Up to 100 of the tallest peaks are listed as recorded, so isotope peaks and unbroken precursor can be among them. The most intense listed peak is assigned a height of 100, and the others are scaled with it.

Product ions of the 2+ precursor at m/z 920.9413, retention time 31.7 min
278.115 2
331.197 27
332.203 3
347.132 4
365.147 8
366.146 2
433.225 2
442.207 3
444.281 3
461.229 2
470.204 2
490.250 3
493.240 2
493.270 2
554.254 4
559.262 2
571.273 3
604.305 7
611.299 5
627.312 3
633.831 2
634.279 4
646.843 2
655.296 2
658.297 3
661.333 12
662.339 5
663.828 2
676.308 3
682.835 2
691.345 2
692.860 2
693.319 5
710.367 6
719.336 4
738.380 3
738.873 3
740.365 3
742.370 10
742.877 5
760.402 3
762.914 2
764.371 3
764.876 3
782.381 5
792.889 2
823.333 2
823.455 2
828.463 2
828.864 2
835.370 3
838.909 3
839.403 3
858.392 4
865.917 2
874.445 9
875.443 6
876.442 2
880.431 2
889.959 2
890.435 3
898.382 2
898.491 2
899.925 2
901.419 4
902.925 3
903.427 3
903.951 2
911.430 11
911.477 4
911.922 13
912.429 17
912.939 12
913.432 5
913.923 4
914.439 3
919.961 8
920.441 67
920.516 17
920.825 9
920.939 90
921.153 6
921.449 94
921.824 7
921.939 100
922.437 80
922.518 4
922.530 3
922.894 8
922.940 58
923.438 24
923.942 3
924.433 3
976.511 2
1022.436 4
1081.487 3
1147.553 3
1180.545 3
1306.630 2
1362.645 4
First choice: YNSLGGTC[Carbamidomethyl]LNVGC[Carbamidomethyl]IPSK selected as M+1 - probable, 90%
Mods: carbamidomethylation on C8 and carbamidomethylation on C13
Monoisotopic mass: 1838.8655 Da
Matched intensity: 40%
Bond coverage: 11 of 16
Order taken from the database: G5-T7, C8-L9, P15-K17
Peak identities: 278.12 (b_2) | 331.20 (y_3) | 332.20 (y_3 iso1) | 347.13 (b_3-H2O) | 365.15 (b_3) | 444.28 (y_4) | 604.31 (y_5) | 661.33 (y_6) | 662.34 (y_6 iso1) | 693.32 (b_7) | 738.38 (y_14^2+) | 760.40 (y_7) | 838.91 (y_16^2+) | 874.45 (y_8) | 875.44 (y_8 iso1) | 876.44 (y_8 iso2) | 911.43 (precursor-H2O^2+) | 920.44 (precursor^2+) | 920.94 (precursor^2+ iso1) | 921.45 (precursor^2+ iso2) | 1147.55 (y_10) | 1362.65 (y_13)

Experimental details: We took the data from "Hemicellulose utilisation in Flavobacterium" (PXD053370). The biological source of the sample is Flavobacterium sp. F52. Experimental condition: material: whole cells; medium: minimal A medium with glucose. The protease used was trypsin. MS used: Orbitrap Fusion.